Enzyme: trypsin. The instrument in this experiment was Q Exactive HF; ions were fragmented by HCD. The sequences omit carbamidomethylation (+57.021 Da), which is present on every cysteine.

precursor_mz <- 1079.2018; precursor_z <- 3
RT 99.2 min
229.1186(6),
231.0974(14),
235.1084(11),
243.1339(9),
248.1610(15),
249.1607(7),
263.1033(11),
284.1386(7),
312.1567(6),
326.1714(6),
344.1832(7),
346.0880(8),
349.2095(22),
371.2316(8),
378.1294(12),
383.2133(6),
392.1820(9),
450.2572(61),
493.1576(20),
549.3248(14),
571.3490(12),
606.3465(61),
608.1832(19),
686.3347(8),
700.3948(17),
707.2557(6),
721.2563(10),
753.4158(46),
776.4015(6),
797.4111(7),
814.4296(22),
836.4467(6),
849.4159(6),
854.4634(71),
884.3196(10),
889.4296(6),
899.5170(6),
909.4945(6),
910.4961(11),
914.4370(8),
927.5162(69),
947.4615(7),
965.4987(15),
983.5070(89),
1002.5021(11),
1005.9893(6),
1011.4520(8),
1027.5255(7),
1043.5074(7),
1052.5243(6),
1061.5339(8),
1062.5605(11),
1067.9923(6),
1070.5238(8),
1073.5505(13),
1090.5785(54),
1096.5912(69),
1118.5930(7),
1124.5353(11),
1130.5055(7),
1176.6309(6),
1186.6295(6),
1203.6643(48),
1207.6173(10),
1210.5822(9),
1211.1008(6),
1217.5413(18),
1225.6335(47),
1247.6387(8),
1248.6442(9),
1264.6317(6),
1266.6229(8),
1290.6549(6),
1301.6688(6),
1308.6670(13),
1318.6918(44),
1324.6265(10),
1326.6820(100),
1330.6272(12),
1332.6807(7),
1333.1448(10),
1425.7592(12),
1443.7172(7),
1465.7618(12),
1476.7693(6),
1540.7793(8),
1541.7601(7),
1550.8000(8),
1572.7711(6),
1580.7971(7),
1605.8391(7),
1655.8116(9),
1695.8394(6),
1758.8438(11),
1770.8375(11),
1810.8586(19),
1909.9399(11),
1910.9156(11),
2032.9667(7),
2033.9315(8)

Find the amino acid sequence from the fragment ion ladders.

Charge 3+ and m/z 1079.2018 put the neutral mass of the precursor at 3234.584 Da.

y series, reading in from the C-terminus, initial value water plus a proton (19.018):
y2 248.1610: +229.1432 = a gap consistent with K + T
y3 349.2095: +101.0485 = T
y4 450.2572: +101.0477 = T
y5 549.3248: +99.0676 = V
y6 606.3465: +57.0217 = G
y7 753.4158: +147.0693 = F
y8 854.4634: +101.0476 = T
y9 983.5070: +129.0436 = E
y10 1096.5912: +113.0842 = L/I
y11 1225.6335: +129.0423 = E
y12 1326.6820: +101.0485 = T
y13 1425.7592: +99.0772 = V
y14 1540.7793: +115.0201 = D
y15 1655.8116: +115.0323 = D
y16 1770.8375: +115.0259 = D
Remainder from the last y ion to MH+: 1464.75 = an unassigned stretch

Take a proton (1.007) as the start and read the b series from the N-terminus:
b ion 371.2316: +370.2243 = an unassigned stretch
b ion 571.3490: +200.1174 = a gap consistent with L/I + S, or T + V
b ion 700.3948: +129.0458 = E
b ion 814.4296: +114.0348 = N
b ion 927.5162: +113.0866 = L/I
b ion 1090.5785: +163.0623 = Y
b ion 1203.6643: +113.0858 = L/I
b ion 1318.6918: +115.0275 = D
b ion 1465.7618: +147.0700 = F
b ion 1580.7971: +115.0353 = D
b ion 1810.8586: +230.0615 = perhaps D + D

Reading, N- to C-terminus: {370.2243}{200.1174}ENLYLDFDDDVTELETFGVTT{229.1432} (unresolved stretches are given as masses). Read L as L or I.

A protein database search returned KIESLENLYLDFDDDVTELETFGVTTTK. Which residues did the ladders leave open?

Gap 370.2243 -> KIE (370.222)
Gap 200.1174 -> SL (200.116)
Gap 229.1432 -> TK (229.143)
Calculated mass 3234.571 Da; observed 3234.584 Da.

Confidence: 0.99
Annotation: y12 at 1326.6820; y9 at 983.5070; y8 at 854.4634; b8 at 927.5162; y10 at 1096.5912; y4 at 450.2572; y6 at 606.3465; b9 at 1090.5785; b10 at 1203.6643; y11 at 1225.6335; y7 at 753.4158; b11 at 1318.6918; b7 at 814.4296; y3 at 349.2095; internal DFDD at 493.1576; b15 at 1810.8586; b6 at 700.3948; y2 at 248.1610; y9-H2O at 965.4987; y5 at 549.3248; internal TE at 231.0974; b9-NH3 at 1073.5505; y12-H2O at 1308.6670; y13 at 1425.7592; b12 at 1465.7618; b5 at 571.3490; internal DFD at 378.1294; b8-NH3 at 910.4961; y16 at 1770.8375; internal DF-CO at 235.1084; internal DF at 263.1033; y11-H2O at 1207.6173; y23-NH3^2 at 1324.6265; internal YLD at 392.1820; internal IE at 243.1339; y15 at 1655.8116; b3 at 371.2316; internal DDD at 346.0880; y14 at 1540.7793; b13 at 1580.7971; internal TEL at 344.1832; b7-NH3 at 797.4111; internal LD at 229.1186; b10-NH3 at 1186.6295; a8 at 899.5170; b17^2 at 1005.9893; y8-H2O at 836.4467; b11-NH3 at 1301.6688; internal TEL-H2O at 326.1714